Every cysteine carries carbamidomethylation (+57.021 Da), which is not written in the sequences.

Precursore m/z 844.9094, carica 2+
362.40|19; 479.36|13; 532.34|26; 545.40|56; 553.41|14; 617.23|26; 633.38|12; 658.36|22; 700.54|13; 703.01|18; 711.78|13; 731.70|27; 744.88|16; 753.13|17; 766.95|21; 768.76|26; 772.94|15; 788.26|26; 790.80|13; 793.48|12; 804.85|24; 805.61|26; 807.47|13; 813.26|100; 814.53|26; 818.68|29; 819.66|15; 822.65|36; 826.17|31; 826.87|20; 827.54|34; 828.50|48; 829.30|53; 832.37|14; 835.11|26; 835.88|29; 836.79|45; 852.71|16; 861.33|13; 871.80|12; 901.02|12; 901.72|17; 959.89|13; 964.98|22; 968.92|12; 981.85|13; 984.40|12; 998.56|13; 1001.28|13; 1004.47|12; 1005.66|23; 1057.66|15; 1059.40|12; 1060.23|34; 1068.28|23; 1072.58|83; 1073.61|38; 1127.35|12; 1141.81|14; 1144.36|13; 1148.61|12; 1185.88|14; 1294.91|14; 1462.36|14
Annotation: 545.40: y4, 828.50: y6, 1072.58: y8, 617.23: b5, 861.33: b7, 835.88: precursor-H2O^2, 836.79: precursor-NH3^2, 1073.61: y8 13C
Proposed peptide: LLENM[+15.9949]PM[+15.9949]PWEQIR
Reliability: favoured, 65%
Next best: LLENM[+15.9949]P[+15.9949]MPWEQIR (outside chance, 30%)

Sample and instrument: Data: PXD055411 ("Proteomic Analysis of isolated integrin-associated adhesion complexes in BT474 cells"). In terms of species, the sample is from Homo sapiens. Experimental condition: strain: BT474; material: isolated integrin-associated adhesion complexes. The mass spectrometer was LTQ FT. Fragment tolerance: 0.5 m/z.